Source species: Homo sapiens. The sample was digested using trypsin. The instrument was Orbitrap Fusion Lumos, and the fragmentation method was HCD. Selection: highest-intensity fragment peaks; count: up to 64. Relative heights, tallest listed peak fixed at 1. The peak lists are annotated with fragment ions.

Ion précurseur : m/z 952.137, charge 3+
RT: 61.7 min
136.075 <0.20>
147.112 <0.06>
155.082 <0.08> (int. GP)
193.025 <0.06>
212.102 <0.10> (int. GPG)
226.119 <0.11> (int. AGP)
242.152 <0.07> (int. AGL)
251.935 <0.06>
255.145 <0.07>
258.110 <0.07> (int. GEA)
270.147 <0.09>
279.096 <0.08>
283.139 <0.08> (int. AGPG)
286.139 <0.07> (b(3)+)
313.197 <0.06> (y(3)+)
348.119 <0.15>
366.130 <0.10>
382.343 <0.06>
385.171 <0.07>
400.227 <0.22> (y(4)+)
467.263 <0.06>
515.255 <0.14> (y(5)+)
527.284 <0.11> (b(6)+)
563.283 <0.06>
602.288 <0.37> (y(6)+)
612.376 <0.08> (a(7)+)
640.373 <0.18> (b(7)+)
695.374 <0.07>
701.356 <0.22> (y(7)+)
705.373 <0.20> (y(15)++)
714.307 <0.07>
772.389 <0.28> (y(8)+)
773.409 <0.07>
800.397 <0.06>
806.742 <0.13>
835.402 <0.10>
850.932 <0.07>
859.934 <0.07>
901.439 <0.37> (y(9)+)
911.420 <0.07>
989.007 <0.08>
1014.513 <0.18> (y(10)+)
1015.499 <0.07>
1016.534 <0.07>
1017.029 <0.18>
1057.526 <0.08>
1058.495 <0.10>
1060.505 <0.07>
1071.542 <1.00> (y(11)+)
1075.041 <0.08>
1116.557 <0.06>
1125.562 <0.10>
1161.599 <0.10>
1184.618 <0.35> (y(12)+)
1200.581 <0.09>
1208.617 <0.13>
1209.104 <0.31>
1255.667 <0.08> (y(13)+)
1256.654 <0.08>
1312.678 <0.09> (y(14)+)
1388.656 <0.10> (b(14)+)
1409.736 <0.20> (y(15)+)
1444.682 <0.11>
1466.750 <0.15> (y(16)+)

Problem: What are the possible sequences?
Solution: VGEAGLLSVDC[Carbamidomethyl]SEAGPGALGLEAVSDSGTK[Label:13C(6)15N(2)] - firm, 99%

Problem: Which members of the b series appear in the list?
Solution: b3, b6, b7 and b14.

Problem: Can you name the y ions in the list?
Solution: y3, y4, y5, y6, y7, y8, y9, y10, y11, y12, y13, y14, y15 and y16.